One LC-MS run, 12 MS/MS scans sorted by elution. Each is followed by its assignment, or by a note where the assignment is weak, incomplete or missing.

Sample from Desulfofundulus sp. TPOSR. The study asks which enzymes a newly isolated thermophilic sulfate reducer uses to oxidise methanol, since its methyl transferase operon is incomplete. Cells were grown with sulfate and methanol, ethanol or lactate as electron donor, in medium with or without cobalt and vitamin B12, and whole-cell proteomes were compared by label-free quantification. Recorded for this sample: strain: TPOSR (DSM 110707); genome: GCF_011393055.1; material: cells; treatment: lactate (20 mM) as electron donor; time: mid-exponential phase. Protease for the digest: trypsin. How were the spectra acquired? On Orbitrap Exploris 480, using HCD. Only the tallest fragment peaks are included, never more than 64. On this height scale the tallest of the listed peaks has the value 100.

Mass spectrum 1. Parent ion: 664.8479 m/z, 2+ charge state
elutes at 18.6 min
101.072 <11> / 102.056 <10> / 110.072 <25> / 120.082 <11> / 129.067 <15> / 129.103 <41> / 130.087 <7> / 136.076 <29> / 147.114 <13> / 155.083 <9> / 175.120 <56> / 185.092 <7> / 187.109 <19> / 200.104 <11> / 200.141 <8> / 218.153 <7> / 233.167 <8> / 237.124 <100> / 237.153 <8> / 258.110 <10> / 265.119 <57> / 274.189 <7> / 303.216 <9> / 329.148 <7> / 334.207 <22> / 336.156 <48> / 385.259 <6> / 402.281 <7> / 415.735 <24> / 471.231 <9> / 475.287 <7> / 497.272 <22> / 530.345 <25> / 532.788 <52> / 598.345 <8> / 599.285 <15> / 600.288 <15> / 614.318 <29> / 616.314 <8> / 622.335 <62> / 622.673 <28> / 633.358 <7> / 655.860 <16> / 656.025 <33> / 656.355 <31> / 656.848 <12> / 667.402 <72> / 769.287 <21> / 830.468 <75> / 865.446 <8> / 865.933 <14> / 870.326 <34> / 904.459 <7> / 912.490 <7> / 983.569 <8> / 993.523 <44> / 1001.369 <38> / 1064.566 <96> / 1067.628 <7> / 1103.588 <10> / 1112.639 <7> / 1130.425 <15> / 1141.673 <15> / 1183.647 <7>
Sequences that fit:
- TYAYYHQVKR - 99%
Ion assignments:
101.072 <11> = immonium Q / 102.056 <10> = ? / 110.072 <25> = immonium H / 120.082 <11> = ? / 129.067 <15> = ? / 129.103 <41> = ? / 130.087 <7> = ? / 136.076 <29> = immonium Y / 147.114 <13> = ? / 155.083 <9> = ? / 175.120 <56> = y1+ / 185.092 <7> = ? / 187.109 <19> = ? / 200.104 <11> = ? / 200.141 <8> = ? / 218.153 <7> = ? / 233.167 <8> = ? / 237.124 <100> = a2+ / 237.153 <8> = ? / 258.110 <10> = ? / 265.119 <57> = b2+ / 274.189 <7> = ? / 303.216 <9> = y2+ / 329.148 <7> = ? / 334.207 <22> = y5++ / 336.156 <48> = b3+ / 385.259 <6> = y3-NH3+ / 402.281 <7> = y3+ / 415.735 <24> = y6++ / 471.231 <9> = ? / 475.287 <7> = ? / 497.272 <22> = y7++ / 530.345 <25> = y4+ / 532.788 <52> = y8++ / 598.345 <8> = ? / 599.285 <15> = ? / 600.288 <15> = ? / 614.318 <29> = y9++ / 616.314 <8> = ? / 622.335 <62> = ? / 622.673 <28> = ? / 633.358 <7> = ? / 655.860 <16> = ? / 656.025 <33> = ? / 656.355 <31> = ? / 656.848 <12> = ? / 667.402 <72> = y5+ / 769.287 <21> = ? / 830.468 <75> = y6+ / 865.446 <8> = ? / 865.933 <14> = ? / 870.326 <34> = ? / 904.459 <7> = ? / 912.490 <7> = ? / 983.569 <8> = ? / 993.523 <44> = y7+ / 1001.369 <38> = ? / 1064.566 <96> = y8+ / 1067.628 <7> = ? / 1103.588 <10> = ? / 1112.639 <7> = ? / 1130.425 <15> = ? / 1141.673 <15> = ? / 1183.647 <7> = ?

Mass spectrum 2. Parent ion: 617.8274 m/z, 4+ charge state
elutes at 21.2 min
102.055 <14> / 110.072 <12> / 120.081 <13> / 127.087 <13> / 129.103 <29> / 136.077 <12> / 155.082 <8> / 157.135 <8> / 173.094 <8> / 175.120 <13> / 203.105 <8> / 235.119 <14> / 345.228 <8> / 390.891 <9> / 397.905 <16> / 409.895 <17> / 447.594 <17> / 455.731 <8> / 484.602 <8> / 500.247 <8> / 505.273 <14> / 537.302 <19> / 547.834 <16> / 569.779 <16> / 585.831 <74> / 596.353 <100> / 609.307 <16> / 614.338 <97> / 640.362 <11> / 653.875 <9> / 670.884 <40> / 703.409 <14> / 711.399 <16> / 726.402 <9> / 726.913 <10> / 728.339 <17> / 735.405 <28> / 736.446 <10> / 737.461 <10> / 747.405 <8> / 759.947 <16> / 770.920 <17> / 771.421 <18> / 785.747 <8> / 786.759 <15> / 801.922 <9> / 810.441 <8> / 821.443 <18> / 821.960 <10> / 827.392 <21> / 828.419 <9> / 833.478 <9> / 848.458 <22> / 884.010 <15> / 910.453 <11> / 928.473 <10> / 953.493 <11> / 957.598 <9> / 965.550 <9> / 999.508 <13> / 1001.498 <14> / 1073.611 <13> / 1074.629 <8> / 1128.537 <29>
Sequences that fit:
- LDSGHFAVTAEIGPPKHASAHGIR - 99%
Ion assignments:
102.055 <14> = immonium E / 110.072 <12> = immonium H / 120.081 <13> = immonium F / 127.087 <13> = internal-GP-CO / 129.103 <29> = ? / 136.077 <12> = ? / 155.082 <8> = internal-GP / 157.135 <8> = ? / 173.094 <8> = internal-TA / 175.120 <13> = y1+ / 203.105 <8> = ? / 235.119 <14> = ? / 345.228 <8> = y3+ / 390.891 <9> = y11+++ / 397.905 <16> = ? / 409.895 <17> = y12+++ / 447.594 <17> = y13+++ / 455.731 <8> = b9-H2O++ / 484.602 <8> = ? / 500.247 <8> = b10++ / 505.273 <14> = ? / 537.302 <19> = y10++ / 547.834 <16> = ? / 569.779 <16> = ? / 585.831 <74> = y11++ / 596.353 <100> = ? / 609.307 <16> = ? / 614.338 <97> = y12++ / 640.362 <11> = y6+ / 653.875 <9> = ? / 670.884 <40> = y13++ / 703.409 <14> = ? / 711.399 <16> = y7+ / 726.402 <9> = y14-H2O++ / 726.913 <10> = ? / 728.339 <17> = b7+ / 735.405 <28> = y14++ / 736.446 <10> = ? / 737.461 <10> = ? / 747.405 <8> = y22+++ / 759.947 <16> = ? / 770.920 <17> = y15++ / 771.421 <18> = y15++ 13C / 785.747 <8> = y23+++ / 786.759 <15> = ? / 801.922 <9> = b16-H2O++ / 810.441 <8> = ? / 821.443 <18> = y16++ / 821.960 <10> = ? / 827.392 <21> = b8+ / 828.419 <9> = ? / 833.478 <9> = ? / 848.458 <22> = y8+ / 884.010 <15> = ? / 910.453 <11> = b9-H2O+ / 928.473 <10> = ? / 953.493 <11> = ? / 957.598 <9> = ? / 965.550 <9> = ? / 999.508 <13> = b10+ / 1001.498 <14> = ? / 1073.611 <13> = y10+ / 1074.629 <8> = ? / 1128.537 <29> = b11+

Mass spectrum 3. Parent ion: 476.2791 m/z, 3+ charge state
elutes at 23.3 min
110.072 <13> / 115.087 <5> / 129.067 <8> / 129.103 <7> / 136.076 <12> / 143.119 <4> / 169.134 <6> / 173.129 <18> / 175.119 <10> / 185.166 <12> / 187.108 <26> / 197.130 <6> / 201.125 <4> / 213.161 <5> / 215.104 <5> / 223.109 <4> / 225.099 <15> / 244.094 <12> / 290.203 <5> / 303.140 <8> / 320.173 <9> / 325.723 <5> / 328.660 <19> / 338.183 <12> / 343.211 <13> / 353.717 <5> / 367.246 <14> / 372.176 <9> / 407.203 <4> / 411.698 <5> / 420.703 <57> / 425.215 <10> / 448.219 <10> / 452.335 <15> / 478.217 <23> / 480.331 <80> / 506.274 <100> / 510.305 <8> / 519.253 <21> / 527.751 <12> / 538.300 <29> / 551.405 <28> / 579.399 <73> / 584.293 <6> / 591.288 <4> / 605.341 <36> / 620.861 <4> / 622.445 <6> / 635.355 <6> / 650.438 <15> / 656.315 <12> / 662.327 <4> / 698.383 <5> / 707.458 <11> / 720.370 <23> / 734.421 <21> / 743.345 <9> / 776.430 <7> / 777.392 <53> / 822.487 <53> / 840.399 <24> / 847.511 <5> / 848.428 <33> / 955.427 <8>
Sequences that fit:
- RPLLVAGDVYRPA - 99%
Ion assignments:
110.072 <13> = ? / 115.087 <5> = ? / 129.067 <8> = internal-AG / 129.103 <7> = ? / 136.076 <12> = immonium Y / 143.119 <4> = ? / 169.134 <6> = ? / 173.129 <18> = ? / 175.119 <10> = b3-H2O++ / 185.166 <12> = internal-LV-CO / 187.108 <26> = y2+ / 197.130 <6> = ? / 201.125 <4> = ? / 213.161 <5> = internal-LV / 215.104 <5> = internal-DV / 223.109 <4> = ? / 225.099 <15> = ? / 244.094 <12> = internal-AGD / 290.203 <5> = b5++ / 303.140 <8> = ? / 320.173 <9> = internal-YR / 325.723 <5> = b6++ / 328.660 <19> = ? / 338.183 <12> = ? / 343.211 <13> = y3+ / 353.717 <5> = ? / 367.246 <14> = b3+ / 372.176 <9> = ? / 407.203 <4> = ? / 411.698 <5> = ? / 420.703 <57> = ? / 425.215 <10> = ? / 448.219 <10> = ? / 452.335 <15> = a4+ / 478.217 <23> = ? / 480.331 <80> = b4+ / 506.274 <100> = y4+ / 510.305 <8> = ? / 519.253 <21> = ? / 527.751 <12> = ? / 538.300 <29> = ? / 551.405 <28> = a5+ / 579.399 <73> = b5+ / 584.293 <6> = ? / 591.288 <4> = ? / 605.341 <36> = y5+ / 620.861 <4> = b11++ / 622.445 <6> = a6+ / 635.355 <6> = ? / 650.438 <15> = b6+ / 656.315 <12> = ? / 662.327 <4> = ? / 698.383 <5> = ? / 707.458 <11> = b7+ / 720.370 <23> = y6+ / 734.421 <21> = ? / 743.345 <9> = ? / 776.430 <7> = ? / 777.392 <53> = y7+ / 822.487 <53> = b8+ / 840.399 <24> = ? / 847.511 <5> = ? / 848.428 <33> = y8+ / 955.427 <8> = ?

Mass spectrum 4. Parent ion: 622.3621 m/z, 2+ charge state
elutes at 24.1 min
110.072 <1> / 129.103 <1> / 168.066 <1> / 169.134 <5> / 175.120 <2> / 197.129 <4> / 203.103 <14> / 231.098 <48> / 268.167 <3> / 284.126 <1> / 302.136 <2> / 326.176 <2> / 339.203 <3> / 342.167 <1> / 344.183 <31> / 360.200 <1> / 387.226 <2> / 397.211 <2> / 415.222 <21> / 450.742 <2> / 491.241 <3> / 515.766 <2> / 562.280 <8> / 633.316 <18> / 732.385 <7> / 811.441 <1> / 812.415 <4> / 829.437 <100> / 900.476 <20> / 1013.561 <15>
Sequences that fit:
- TKLAPVAAMANR as its M+1 isotope - 90%
Ion assignments:
110.072 <1> = ? / 129.103 <1> = ? / 168.066 <1> = ? / 169.134 <5> = internal-PV-CO / 175.120 <2> = y1+ / 197.129 <4> = internal-PV / 203.103 <14> = ? / 231.098 <48> = ? / 268.167 <3> = internal-APV / 284.126 <1> = ? / 302.136 <2> = ? / 326.176 <2> = ? / 339.203 <3> = internal-APVA / 342.167 <1> = ? / 344.183 <31> = ? / 360.200 <1> = y3+ / 387.226 <2> = ? / 397.211 <2> = ? / 415.222 <21> = y8++ / 450.742 <2> = y9++ / 491.241 <3> = y4+ / 515.766 <2> = ? / 562.280 <8> = y5+ / 633.316 <18> = y6+ / 732.385 <7> = y7+ / 811.441 <1> = ? / 812.415 <4> = y8-NH3+ / 829.437 <100> = y8+ / 900.476 <20> = y9+ / 1013.561 <15> = y10+

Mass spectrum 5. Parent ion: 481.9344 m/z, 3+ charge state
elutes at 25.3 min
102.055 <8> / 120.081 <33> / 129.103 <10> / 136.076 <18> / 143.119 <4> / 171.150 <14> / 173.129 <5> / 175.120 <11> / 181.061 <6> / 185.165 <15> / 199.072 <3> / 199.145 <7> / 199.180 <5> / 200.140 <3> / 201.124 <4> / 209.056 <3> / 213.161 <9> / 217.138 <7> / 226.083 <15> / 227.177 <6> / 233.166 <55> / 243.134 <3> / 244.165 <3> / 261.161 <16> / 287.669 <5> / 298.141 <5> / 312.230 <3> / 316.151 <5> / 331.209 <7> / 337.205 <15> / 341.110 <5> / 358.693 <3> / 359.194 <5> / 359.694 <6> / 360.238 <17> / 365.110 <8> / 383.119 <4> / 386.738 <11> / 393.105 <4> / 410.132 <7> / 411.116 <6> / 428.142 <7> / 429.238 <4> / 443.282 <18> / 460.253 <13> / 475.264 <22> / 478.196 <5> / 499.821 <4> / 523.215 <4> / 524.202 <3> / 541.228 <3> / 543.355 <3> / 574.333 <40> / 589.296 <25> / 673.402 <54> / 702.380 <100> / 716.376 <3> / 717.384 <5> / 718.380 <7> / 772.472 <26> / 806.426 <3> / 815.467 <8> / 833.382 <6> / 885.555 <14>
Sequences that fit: no reliable match

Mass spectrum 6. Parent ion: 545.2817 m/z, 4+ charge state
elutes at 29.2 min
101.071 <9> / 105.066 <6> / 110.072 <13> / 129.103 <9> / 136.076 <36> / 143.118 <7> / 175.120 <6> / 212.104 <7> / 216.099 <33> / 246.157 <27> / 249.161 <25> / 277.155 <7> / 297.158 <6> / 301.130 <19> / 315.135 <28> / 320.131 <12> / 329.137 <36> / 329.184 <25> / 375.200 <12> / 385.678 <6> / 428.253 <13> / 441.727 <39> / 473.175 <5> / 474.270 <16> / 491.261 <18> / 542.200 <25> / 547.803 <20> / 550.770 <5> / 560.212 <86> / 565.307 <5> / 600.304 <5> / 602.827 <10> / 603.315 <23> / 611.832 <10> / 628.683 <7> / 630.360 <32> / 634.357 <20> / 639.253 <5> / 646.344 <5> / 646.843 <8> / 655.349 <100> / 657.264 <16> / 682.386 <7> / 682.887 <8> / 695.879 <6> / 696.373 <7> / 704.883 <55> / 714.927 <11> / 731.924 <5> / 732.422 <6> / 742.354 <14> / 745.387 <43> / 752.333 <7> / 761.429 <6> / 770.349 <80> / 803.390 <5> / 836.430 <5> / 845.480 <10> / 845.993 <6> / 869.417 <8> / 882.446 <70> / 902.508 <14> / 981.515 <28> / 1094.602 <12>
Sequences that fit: unknown

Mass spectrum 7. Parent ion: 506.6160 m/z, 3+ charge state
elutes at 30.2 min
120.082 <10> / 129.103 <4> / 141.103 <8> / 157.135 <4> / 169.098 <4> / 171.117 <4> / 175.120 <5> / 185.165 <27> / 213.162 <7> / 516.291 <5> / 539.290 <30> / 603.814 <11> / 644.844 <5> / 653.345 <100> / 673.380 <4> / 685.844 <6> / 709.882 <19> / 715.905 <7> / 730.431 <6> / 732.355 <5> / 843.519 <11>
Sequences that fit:
- VIVEPLISEVNQR plus a sodium ion in place of a proton (+21.982 Da), site not determined - 90%
Ion assignments:
120.082 <10> = ? / 129.103 <4> = ? / 141.103 <8> = ? / 157.135 <4> = ? / 169.098 <4> = ? / 171.117 <4> = ? / 175.120 <5> = y1+ / 185.165 <27> = a2+ / 213.162 <7> = b2+ / 516.291 <5> = y4+ / 539.290 <30> = ? / 603.814 <11> = y10++ / 644.844 <5> = ? / 653.345 <100> = y11++ / 673.380 <4> = b6+ / 685.844 <6> = ? / 709.882 <19> = y12++ / 715.905 <7> = ? / 730.431 <6> = ? / 732.355 <5> = y6+ / 843.519 <11> = ?

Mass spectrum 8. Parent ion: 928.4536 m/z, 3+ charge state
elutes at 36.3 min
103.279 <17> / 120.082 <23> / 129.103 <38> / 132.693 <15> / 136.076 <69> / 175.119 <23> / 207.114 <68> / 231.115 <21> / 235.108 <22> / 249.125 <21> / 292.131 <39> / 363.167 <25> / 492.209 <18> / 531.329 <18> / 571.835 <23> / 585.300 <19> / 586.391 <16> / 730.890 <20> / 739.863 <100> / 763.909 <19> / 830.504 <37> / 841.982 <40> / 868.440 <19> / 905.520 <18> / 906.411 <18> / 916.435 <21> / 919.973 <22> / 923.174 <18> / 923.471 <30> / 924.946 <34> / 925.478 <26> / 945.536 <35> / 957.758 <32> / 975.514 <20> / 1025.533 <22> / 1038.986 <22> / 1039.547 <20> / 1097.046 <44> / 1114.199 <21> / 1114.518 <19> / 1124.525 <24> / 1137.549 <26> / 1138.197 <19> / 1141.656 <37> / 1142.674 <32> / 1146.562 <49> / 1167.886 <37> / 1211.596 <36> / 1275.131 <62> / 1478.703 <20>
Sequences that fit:
- AYGAEVDEVS[Formyl]FGWGKDVDLSVVREK - 30%
Ion assignments:
103.279 <17> = ? / 120.082 <23> = immonium F / 129.103 <38> = y1-H2O+ / 132.693 <15> = ? / 136.076 <69> = immonium Y / 175.119 <23> = ? / 207.114 <68> = a2+ / 231.115 <21> = ? / 235.108 <22> = b2+ / 249.125 <21> = ? / 292.131 <39> = b3+ / 363.167 <25> = b4+ / 492.209 <18> = b5+ / 531.329 <18> = y4+ / 571.835 <23> = ? / 585.300 <19> = ? / 586.391 <16> = ? / 730.890 <20> = ? / 739.863 <100> = ? / 763.909 <19> = ? / 830.504 <37> = y7+ / 841.982 <40> = ? / 868.440 <19> = ? / 905.520 <18> = ? / 906.411 <18> = ? / 916.435 <21> = ? / 919.973 <22> = ? / 923.174 <18> = ? / 923.471 <30> = ? / 924.946 <34> = ? / 925.478 <26> = y16++ / 945.536 <35> = y8+ / 957.758 <32> = ? / 975.514 <20> = ? / 1025.533 <22> = ? / 1038.986 <22> = ? / 1039.547 <20> = ? / 1097.046 <44> = y19++ / 1114.199 <21> = ? / 1114.518 <19> = ? / 1124.525 <24> = ? / 1137.549 <26> = ? / 1138.197 <19> = ? / 1141.656 <37> = ? / 1142.674 <32> = ? / 1146.562 <49> = ? / 1167.886 <37> = ? / 1211.596 <36> = ? / 1275.131 <62> = y23++ / 1478.703 <20> = ?

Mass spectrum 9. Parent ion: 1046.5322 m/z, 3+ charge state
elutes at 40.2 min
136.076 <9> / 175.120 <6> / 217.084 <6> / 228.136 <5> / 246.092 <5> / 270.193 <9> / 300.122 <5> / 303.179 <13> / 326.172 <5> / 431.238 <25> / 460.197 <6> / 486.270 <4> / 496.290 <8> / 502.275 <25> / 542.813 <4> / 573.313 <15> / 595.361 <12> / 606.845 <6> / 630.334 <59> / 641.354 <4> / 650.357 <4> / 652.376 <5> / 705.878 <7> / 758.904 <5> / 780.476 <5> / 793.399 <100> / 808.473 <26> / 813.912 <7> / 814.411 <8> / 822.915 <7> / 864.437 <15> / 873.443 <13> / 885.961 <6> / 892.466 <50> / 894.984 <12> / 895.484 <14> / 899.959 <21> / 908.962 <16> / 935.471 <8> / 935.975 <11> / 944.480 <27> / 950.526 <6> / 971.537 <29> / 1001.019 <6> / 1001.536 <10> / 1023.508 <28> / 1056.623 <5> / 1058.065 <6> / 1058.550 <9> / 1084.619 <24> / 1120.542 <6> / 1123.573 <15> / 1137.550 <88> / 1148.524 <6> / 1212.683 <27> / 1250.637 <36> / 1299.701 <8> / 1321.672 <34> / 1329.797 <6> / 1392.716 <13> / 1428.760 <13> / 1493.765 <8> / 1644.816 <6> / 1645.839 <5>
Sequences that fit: unknown

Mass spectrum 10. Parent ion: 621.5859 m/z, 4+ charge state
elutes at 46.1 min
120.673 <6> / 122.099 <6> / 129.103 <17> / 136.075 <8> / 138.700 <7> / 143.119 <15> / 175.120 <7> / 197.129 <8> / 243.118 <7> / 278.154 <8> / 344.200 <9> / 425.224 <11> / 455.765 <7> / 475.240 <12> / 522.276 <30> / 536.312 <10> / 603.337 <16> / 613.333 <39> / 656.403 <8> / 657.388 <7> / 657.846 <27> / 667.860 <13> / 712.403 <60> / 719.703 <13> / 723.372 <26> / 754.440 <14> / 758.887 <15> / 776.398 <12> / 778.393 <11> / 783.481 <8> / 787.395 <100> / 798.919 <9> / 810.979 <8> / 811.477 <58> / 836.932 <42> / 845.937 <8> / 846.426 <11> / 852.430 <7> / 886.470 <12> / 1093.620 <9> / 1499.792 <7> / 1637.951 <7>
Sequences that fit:
- RLVEDVVVGAMTAE[Methyl]SALSYFRR - 20%
- RLVEDVVVGAMTAESALSYFR[Methyl]R - 15%
Localization is not certain.
Ion assignments for the leading candidate:
120.673 <6> = ? / 122.099 <6> = ? / 129.103 <17> = ? / 136.075 <8> = immonium Y / 138.700 <7> = ? / 143.119 <15> = ? / 175.120 <7> = y1+ / 197.129 <8> = ? / 243.118 <7> = ? / 278.154 <8> = ? / 344.200 <9> = ? / 425.224 <11> = ? / 455.765 <7> = ? / 475.240 <12> = ? / 522.276 <30> = ? / 536.312 <10> = ? / 603.337 <16> = ? / 613.333 <39> = b5+ / 656.403 <8> = ? / 657.388 <7> = ? / 657.846 <27> = y11++ / 667.860 <13> = ? / 712.403 <60> = b6+ / 719.703 <13> = ? / 723.372 <26> = y12++ / 754.440 <14> = ? / 758.887 <15> = y13++ / 776.398 <12> = y21+++ / 778.393 <11> = y14-H2O++ / 783.481 <8> = a7+ / 787.395 <100> = y14++ / 798.919 <9> = ? / 810.979 <8> = ? / 811.477 <58> = b7+ / 836.932 <42> = y15++ / 845.937 <8> = ? / 846.426 <11> = ? / 852.430 <7> = ? / 886.470 <12> = y16++ / 1093.620 <9> = ? / 1499.792 <7> = ? / 1637.951 <7> = ?

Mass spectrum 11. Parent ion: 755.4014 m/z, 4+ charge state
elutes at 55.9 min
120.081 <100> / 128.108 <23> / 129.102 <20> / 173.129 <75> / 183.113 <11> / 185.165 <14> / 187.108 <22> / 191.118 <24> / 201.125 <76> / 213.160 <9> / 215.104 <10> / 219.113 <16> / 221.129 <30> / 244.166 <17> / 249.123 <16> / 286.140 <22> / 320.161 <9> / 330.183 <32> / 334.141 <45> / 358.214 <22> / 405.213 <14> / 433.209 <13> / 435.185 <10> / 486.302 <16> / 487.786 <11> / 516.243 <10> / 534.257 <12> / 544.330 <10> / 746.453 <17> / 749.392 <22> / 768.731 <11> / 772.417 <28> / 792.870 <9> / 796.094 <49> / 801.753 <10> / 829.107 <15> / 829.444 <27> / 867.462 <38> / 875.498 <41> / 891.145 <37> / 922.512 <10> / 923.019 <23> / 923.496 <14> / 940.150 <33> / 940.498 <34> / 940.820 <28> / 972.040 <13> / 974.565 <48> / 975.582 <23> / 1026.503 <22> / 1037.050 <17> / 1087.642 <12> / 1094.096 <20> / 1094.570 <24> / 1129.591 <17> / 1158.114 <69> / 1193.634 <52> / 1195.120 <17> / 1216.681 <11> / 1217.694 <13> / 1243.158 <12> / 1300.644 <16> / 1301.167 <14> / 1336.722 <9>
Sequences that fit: unassigned

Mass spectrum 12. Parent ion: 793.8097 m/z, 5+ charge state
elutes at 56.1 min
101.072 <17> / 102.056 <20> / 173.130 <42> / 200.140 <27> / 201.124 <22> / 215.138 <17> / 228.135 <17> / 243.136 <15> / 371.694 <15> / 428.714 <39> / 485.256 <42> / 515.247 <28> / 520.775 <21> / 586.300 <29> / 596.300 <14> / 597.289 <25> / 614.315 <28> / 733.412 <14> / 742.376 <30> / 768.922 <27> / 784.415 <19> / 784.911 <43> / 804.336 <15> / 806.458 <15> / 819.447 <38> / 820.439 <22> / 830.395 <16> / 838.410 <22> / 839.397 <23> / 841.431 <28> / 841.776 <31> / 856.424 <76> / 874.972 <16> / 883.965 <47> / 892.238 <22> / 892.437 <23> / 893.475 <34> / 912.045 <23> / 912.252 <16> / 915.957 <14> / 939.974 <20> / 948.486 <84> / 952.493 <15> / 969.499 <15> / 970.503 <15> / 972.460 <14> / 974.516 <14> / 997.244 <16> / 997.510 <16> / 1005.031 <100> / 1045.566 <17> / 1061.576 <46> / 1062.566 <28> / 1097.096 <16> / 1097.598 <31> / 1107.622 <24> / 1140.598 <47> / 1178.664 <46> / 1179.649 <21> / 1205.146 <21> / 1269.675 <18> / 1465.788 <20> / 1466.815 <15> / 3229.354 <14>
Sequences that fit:
- QVSEAVQNIAASTQEQSALLEETASTIATLSGM[Oxidation]AEKLK as its M+1 isotope - 70%
- QVSEAVQNIAASTQEQ[Deamidated]SALLEETASTIATLSGM[Oxidation]AEKLK - 10%
- QVSEAVQNIAASTQ[Deamidated]EQSALLEETASTIATLSGM[Oxidation]AEKLK - 5%
The 1 Da shift has two readings: isotope or deamidation.
Ion assignments for the leading candidate:
101.072 <17> = a1+ / 102.056 <20> = immonium E / 173.130 <42> = internal-LS-CO / 200.140 <27> = a2+ / 201.124 <22> = internal-LS / 215.138 <17> = internal-TI / 228.135 <17> = b2+ / 243.136 <15> = internal-LE / 371.694 <15> = ? / 428.714 <39> = ? / 485.256 <42> = ? / 515.247 <28> = b5+ / 520.775 <21> = ? / 586.300 <29> = ? / 596.300 <14> = b6-H2O+ / 597.289 <25> = b6-NH3+ / 614.315 <28> = b6+ / 733.412 <14> = y14++ / 742.376 <30> = b7+ / 768.922 <27> = y15++ / 784.415 <19> = ? / 784.911 <43> = ? / 804.336 <15> = ? / 806.458 <15> = ? / 819.447 <38> = y16++ / 820.439 <22> = ? / 830.395 <16> = ? / 838.410 <22> = b8-H2O+ / 839.397 <23> = b8-NH3+ / 841.431 <28> = ? / 841.776 <31> = ? / 856.424 <76> = b8+ / 874.972 <16> = y17-H2O++ / 883.965 <47> = y17++ / 892.238 <22> = ? / 892.437 <23> = ? / 893.475 <34> = ? / 912.045 <23> = ? / 912.252 <16> = ? / 915.957 <14> = ? / 939.974 <20> = y18-NH3++ / 948.486 <84> = y18++ / 952.493 <15> = ? / 969.499 <15> = b9+ / 970.503 <15> = b9+ 13C / 972.460 <14> = ? / 974.516 <14> = ? / 997.244 <16> = ? / 997.510 <16> = ? / 1005.031 <100> = y19++ / 1045.566 <17> = ? / 1061.576 <46> = y20++ / 1062.566 <28> = ? / 1097.096 <16> = y21++ / 1097.598 <31> = y21++ 13C / 1107.622 <24> = ? / 1140.598 <47> = y22++ / 1178.664 <46> = ? / 1179.649 <21> = ? / 1205.146 <21> = ? / 1269.675 <18> = ? / 1465.788 <20> = y14+ / 1466.815 <15> = ? / 3229.354 <14> = ?